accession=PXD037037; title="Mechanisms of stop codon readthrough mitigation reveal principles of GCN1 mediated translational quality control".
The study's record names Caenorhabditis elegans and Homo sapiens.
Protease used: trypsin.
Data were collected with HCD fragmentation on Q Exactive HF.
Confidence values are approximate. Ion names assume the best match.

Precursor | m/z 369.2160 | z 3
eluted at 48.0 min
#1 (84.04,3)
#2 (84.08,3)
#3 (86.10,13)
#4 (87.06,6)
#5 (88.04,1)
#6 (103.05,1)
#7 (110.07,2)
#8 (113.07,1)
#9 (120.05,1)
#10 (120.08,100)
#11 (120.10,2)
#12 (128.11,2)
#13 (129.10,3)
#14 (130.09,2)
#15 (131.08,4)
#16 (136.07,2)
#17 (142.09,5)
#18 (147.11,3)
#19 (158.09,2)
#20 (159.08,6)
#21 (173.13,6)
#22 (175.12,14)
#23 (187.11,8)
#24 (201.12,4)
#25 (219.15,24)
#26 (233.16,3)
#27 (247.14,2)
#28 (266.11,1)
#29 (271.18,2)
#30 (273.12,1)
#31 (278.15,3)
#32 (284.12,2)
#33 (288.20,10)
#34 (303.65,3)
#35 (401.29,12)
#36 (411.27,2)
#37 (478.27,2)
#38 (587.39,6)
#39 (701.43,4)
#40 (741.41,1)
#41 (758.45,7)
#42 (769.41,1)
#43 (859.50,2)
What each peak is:
- 175.12: y1 +R
- 288.20: y2 +L
- 401.29: y3 +I
- 587.39: y4 +K[Carboxymethyl]
- 701.43: y5 +N
- 758.45: y6 +G
- 859.50: y7 +T
- 247.14: b2 +FV
- 158.09: y1-NH3
- 271.18: y2-NH3
- 219.15: a2
- 131.08: internal TG-CO
- 159.08: internal TG
- 173.13: internal VT-CO
- 201.12: internal VT
- 273.12: internal TGN
- 86.10: imm L/I
- 87.06: imm N
- 120.08: imm F
Candidate peptides:
  FVTGNK[Carboxymethyl]ILR, likely, 75%
Neutral mass: 1104.626 Da